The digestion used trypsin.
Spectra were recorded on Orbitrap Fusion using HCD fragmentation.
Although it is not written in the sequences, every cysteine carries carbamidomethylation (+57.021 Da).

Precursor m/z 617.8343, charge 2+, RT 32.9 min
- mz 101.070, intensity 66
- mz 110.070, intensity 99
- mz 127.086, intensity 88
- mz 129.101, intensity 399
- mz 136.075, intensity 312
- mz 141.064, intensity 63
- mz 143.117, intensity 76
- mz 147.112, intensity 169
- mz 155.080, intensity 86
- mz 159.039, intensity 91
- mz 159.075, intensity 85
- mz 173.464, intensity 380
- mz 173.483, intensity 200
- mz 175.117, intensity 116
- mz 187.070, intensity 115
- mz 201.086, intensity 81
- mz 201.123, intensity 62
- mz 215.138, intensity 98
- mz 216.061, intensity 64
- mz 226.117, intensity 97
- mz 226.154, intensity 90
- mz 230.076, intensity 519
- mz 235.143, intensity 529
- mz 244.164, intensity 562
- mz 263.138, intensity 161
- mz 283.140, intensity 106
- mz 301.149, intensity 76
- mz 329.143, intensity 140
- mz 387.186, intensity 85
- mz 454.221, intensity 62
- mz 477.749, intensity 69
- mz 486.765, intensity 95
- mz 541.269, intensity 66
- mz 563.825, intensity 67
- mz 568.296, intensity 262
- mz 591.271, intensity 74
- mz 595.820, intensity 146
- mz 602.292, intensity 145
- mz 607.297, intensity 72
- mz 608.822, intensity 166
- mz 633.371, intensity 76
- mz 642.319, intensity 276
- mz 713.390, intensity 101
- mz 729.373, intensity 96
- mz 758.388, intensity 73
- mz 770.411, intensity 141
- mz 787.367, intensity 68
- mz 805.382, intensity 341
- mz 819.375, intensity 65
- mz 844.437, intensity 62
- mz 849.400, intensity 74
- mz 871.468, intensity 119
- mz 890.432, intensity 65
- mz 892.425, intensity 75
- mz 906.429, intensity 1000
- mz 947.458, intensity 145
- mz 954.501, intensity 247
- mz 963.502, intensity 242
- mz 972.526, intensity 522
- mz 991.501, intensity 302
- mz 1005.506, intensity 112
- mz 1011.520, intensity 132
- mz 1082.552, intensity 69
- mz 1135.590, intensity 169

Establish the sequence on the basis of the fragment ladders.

The 2+ precursor ion, m/z 617.8343, has neutral mass 1233.654 Da.

y series from the C-terminal end, starting value H2O + H+ (19.018):
y1 147.112: +128.094 = K
y2 244.164: +97.052 = P
y(n) 602.292: +358.128 = residues left unassigned
y(n) 758.388: +156.096 = R
y(n) 871.468: +113.080 = L/I
y(n) 972.526: +101.058 = T
y(n) 1135.590: +163.064 = Y
Subtracting the last y ion from MH+: 99.07 = V

From the N-terminus, the b series, with one proton (1.007) as its origin:
b2 263.138: +262.131 = a gap that fits V + Y (order open)
b(n) 633.371: +370.233 = residues left unassigned
b(n) 991.501: +358.130 = residues left unassigned
Remainder from the last b ion to MH+ minus water: 225.15 = a gap that fits K + P (order open)

Putting the steps together: VYTLR{358.130}PK. This is not a full sequence. Any L could be I.

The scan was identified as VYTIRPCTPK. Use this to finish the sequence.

PC[Carbamidomethyl]T accounts for the 358.130 gap (calc. 358.131).
The whole peptide comes to 1233.654 Da, against 1233.654 measured.

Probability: 0.99
Ion assignments: y2 = 244.164, a2 = 235.143, y8 = 972.526, y1-H2O = 129.101, immonium Y = 136.075, b8 = 991.501, y9²⁺ = 568.296, y8-H2O = 954.501, a8 = 963.502, y9 = 1135.590, y1 = 147.112, prec-H2O²⁺ = 608.822, b2 = 263.138, y5 = 602.292, y7 = 871.468, b6-NH3 = 713.390, y8²⁺ = 486.765, y2-H2O = 226.154, b5 = 633.371, y6 = 758.388